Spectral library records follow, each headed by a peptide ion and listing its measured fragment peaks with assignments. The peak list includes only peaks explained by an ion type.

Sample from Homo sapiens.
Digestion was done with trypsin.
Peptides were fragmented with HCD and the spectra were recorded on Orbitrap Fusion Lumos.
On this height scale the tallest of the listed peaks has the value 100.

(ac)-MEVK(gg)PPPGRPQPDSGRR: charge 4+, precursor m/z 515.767
174.058;14 b1
175.119;21 y1
238.140;30 y4(2+)
303.100;22 b2
440.569;79 y12(3+)
472.921;100 y13(3+)
553.637;26 y14(3+)
611.824;23 y11(2+)
651.339;17 y12-H2O(2+)
660.351;37 y12(2+)
699.864;25 y13-H2O(2+)
708.877;58 y13(2+)
Estimated confidence: 99%